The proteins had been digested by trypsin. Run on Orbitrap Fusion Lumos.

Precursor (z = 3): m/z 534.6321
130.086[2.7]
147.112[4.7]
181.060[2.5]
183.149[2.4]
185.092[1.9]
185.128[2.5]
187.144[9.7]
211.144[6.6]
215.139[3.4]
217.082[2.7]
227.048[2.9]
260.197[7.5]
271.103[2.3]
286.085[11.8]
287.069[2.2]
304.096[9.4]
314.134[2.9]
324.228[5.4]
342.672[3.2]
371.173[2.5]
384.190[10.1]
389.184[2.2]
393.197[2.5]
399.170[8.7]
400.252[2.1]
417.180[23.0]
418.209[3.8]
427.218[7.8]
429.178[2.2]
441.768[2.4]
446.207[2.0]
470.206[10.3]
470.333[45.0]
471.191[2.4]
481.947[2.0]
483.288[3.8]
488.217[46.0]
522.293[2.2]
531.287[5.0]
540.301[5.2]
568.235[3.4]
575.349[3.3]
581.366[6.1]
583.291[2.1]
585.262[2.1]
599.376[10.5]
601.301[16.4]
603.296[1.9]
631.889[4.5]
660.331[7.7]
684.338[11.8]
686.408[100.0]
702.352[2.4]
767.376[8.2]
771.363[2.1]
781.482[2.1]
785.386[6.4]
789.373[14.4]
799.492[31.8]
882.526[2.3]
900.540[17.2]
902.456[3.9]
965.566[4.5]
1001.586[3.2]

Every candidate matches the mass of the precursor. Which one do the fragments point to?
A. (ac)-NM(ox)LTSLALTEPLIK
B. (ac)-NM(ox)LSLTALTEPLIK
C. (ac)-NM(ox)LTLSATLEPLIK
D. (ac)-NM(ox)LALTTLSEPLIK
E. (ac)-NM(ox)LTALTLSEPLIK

Choice D ((ac)-NM(ox)LALTTLSEPLIK). The b and y ion matches total 9 for A, 9 for B, 8 for C, 15 for D and 12 for E.

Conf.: 0.85
Explained peaks:
y6 686.41
b4 488.22
y4 470.33
y7 799.49
b3 417.18
y8 900.54
b5 601.30
b2-H2O 286.09
b6-H2O 684.34
y5 599.38
b4-H2O 470.21
y3 2+ 187.14
b2 304.10
b3-H2O 399.17
int LSEP 427.22
y2 260.20
int PL 211.14
b7-H2O 785.39
y5-H2O 581.37
int PLI 324.23
y1 147.11
int LT 215.14
y9 1001.59
int SEP 314.13
int SE 217.08
y1-NH3 130.09
int LA 185.13
b4-NH3 471.19
y8-H2O 2+ 441.77
int PL-CO 183.15
b6 702.35
y8-H2O 882.53
b2-NH3 287.07
a3 389.18
b5-H2O 583.29
y7 2+ 400.25
y7-H2O 781.48